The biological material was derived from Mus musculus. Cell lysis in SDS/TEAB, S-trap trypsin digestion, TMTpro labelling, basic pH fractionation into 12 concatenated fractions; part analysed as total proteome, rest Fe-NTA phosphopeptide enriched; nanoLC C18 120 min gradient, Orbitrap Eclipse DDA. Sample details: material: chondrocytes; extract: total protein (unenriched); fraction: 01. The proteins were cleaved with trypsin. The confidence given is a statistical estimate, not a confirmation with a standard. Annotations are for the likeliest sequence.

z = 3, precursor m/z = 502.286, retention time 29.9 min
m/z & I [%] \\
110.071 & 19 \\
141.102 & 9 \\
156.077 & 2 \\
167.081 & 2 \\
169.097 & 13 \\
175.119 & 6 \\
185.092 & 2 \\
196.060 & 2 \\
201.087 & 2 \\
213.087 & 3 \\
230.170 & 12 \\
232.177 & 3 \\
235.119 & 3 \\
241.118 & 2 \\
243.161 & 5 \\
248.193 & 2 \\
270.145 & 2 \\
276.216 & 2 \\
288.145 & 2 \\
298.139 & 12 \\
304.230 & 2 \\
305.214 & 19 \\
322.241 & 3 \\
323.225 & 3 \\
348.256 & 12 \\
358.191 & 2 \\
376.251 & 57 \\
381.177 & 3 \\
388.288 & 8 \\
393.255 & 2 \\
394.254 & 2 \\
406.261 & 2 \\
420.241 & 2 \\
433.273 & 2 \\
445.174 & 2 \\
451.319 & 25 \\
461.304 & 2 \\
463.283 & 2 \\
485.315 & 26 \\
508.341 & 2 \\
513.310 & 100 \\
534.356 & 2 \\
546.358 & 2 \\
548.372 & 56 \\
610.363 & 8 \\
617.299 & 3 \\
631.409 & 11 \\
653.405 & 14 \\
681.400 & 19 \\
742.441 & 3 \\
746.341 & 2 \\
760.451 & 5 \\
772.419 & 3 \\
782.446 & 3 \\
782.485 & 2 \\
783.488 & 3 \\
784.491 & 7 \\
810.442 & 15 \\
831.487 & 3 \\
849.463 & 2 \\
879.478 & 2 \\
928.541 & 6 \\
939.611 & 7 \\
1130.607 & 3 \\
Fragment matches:
mz,ion
110.071,immonium H
141.102,int. PA-CO
169.097,int. PA
201.087,int. AE
235.119,int. HP
298.139,int. PAE
305.214,tag ion
348.256,a1+
376.251,b1+
445.174,int. PAEM(ox)
451.319,y1+
485.315,a2+
513.310,b2+
548.372,y2+
610.363,b3+
631.409,y3-CH4SO+
653.405,a4+
681.400,b4+
760.451,y4-CH4SO+
782.446,a5+
810.442,b5+
831.487,y5-CH4SO+
928.541,y6-CH4SO+
Match: (tmtpro)-AHPAEM(ox)PK(tmtpro)
Estimated probability: 99%
Runners-up: none close
Modified residues: a TMTpro tag on the N-terminus, oxidation on M6 and a TMTpro tag on K8
Elemental formula: C54[13C]14H111N13[15N]4O18S
Matched intensity: 78%
Bond coverage: 7 of 7
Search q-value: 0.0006
Species: Mus musculus
Observed mass: 1503.836 Da